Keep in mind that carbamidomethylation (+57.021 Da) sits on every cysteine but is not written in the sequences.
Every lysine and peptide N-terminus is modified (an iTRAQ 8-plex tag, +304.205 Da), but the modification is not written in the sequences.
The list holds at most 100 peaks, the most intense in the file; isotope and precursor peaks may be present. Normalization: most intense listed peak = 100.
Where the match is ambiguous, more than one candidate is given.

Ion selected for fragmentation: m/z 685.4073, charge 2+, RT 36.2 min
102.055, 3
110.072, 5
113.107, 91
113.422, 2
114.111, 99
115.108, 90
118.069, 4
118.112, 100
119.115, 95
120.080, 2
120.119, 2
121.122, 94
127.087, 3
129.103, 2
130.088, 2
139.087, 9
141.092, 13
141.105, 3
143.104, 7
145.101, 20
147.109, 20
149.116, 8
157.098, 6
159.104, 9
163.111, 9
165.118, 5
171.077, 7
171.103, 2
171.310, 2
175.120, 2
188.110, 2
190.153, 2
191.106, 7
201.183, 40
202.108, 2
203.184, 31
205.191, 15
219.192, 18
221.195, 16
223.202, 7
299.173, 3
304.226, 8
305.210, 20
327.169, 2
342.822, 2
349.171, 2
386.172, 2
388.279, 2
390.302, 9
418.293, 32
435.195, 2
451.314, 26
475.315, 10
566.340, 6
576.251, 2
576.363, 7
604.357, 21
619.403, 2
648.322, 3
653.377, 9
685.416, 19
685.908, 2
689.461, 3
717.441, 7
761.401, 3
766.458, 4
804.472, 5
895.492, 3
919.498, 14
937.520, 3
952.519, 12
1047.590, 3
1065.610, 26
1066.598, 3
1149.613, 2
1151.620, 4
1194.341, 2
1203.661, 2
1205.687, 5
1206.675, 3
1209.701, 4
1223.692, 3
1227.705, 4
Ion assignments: 451.314 y1+, 566.340 y2+, 653.377 y3+, 766.458 y4+, 895.492 y5+, 952.519 y6+, 418.293 b1+, 475.315 b2+, 604.357 b3+, 717.441 b4+, 804.472 b5+, 919.498 b6+, 390.302 a1+, 576.363 a3+, 102.055 E immonium, 305.210 cleaved tag, 113.107 tag reporter, 114.111 tag reporter, 115.108 tag reporter, 118.112 tag reporter, 119.115 tag reporter, 120.119 tag reporter, 121.122 tag reporter
ID: LGELSDK (confident)
Molecular formula: C46[13C]14H104N14[15N]2O19
Error: -5.4 ppm
Intensity explained: 65%
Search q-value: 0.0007
Measured neutral mass: 1368.800 Da
Residues whose order the peaks leave open: none

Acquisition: organism=Capra hircus. Experimental condition: strain: Anhui white goat; material: ovary; itraq mix: prepubertal and pubertal ovaries. The peptides come from proteins digested with trypsin. Acquired on Q Exactive HF.